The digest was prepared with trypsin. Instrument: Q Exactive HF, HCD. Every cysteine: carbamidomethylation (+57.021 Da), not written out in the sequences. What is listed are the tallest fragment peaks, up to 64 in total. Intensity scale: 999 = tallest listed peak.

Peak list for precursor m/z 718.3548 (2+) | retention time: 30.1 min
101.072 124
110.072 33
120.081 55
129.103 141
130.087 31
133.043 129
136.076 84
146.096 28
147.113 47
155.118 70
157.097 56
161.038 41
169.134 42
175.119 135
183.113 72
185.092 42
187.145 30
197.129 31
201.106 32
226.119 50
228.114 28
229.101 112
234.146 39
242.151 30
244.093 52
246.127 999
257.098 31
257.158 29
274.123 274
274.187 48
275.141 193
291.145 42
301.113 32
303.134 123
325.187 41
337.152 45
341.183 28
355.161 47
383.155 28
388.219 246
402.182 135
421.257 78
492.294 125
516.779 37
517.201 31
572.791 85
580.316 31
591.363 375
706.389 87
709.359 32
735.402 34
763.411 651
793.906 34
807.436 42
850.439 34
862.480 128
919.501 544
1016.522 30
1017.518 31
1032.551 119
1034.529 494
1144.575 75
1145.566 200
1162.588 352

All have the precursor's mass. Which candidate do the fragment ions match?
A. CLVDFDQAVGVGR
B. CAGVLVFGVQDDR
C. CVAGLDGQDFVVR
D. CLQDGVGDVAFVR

Answer: D
Looking at matched b and y ions, we get 3 for A, 1 for B, 3 for C and 13 for D.

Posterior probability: 0.99
Annotation:
101.072,imm(Q)
120.081,imm(F)
129.103,internal GV-CO
133.043,a1
157.097,internal GV
175.119,y1
242.151,internal LQ
244.093,internal QD
246.127,a2
257.158,y2-NH3
274.123,b2
274.187,y2
301.113,internal QDG
402.182,b3
421.257,y3
492.294,y4
572.791,y11-H2O²⁺
591.363,y5
706.389,y6
763.411,y7
862.480,y8
919.501,y9
1016.522,y10-H2O
1017.518,y10-H2O iso1
1034.529,y10
1144.575,y11-H2O
1145.566,y11-NH3
1162.588,y11